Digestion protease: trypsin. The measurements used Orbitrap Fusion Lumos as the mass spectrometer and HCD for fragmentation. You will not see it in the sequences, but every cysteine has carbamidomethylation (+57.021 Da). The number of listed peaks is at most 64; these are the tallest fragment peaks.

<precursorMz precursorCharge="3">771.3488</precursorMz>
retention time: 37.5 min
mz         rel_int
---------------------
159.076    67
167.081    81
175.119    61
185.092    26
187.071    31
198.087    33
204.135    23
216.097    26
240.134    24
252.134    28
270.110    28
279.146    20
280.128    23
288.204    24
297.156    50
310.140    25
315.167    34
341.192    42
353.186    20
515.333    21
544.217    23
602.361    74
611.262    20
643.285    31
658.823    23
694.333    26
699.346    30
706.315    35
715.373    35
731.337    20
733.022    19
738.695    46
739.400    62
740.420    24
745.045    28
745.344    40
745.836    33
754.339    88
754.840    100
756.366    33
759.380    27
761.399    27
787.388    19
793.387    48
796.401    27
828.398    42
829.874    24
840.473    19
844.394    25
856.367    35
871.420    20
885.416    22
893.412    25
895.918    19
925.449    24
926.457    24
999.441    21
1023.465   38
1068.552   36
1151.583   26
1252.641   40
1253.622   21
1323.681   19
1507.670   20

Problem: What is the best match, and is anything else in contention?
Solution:
1. QSVMNS(ph)PTATM(ox)NNTHSNILR | 98%

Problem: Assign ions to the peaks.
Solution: y1 at 175.119, b2-H2O at 198.087, b2 at 216.097, y2 at 288.204, b3-H2O at 297.156, b3 at 315.167, y4 at 515.333, y5 at 602.361, y11 2+ at 658.823, y12 2+ at 694.333, prec-H3PO4 3+ at 738.695, y14 2+ at 793.387, y7 at 840.473, y17 2+ at 999.441, y9 at 1068.552, y11-CH4SO at 1252.641, y12-CH4SO at 1323.681

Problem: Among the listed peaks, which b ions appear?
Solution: b2 and b3.

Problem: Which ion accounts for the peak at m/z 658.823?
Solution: Assignment for m/z 658.823: y11 2+, i.e. the last 11 residues (TMNNTHSNILR), charge 2+.

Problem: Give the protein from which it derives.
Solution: Glutamate receptor ionotropic, NMDA 2B (Grin2b, Q01097), residues 881 to 900.